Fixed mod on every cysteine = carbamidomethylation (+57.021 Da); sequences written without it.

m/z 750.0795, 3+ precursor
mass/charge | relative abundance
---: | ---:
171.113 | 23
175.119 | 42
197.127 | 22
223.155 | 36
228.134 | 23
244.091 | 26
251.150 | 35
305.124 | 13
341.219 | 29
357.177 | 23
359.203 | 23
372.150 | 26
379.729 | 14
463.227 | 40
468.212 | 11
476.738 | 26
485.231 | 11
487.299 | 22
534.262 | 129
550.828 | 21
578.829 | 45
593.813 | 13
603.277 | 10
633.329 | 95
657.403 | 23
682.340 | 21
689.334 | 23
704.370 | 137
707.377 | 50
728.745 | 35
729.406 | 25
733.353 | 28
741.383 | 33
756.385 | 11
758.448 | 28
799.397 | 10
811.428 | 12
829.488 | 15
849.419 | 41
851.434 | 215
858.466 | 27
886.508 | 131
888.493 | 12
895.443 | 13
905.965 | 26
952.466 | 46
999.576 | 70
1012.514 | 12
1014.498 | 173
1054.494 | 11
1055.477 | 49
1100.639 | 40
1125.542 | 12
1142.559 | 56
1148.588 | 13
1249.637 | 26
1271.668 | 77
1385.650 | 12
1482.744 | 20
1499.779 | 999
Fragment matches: 175.119: y1 | 359.203: y3 | 487.299: y4 | 657.403: y6 | 758.448: y7 | 379.729: y7++ | 829.488: y8 | 886.508: y9 | 1100.639: y11 | 550.828: y11++ | 251.150: b2 | 682.340: b6 | 895.443: b8 | 952.466: b9 | 476.738: b9++ | 1148.588: b11 | 1249.637: b12 | 223.155: a2 | 728.745: precursor-CH4SO+++
Suggested sequence: HIGNIM[Oxidation]VNGPVTLGATGLKPSR
Estimated confidence: very high
Elemental formula: C97H166N30O29S
Calculated mass: 2247.2158 Da
Precursor mass error: +0.4 ppm
Explained intensity: 19%
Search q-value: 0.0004
Protein's organism: Nematostella vectensis
Precursor neutral mass: 2247.217 Da

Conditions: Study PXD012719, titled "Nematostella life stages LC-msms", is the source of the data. Taxon: Nematostella vectensis. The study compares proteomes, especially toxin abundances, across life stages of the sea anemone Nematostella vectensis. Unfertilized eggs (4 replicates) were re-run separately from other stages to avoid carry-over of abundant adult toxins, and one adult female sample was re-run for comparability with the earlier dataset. enzyme=trypsin. MS/MS acquired on Q Exactive. Where isotope peaks gave a fragment's charge, it was converted to its singly charged m/z.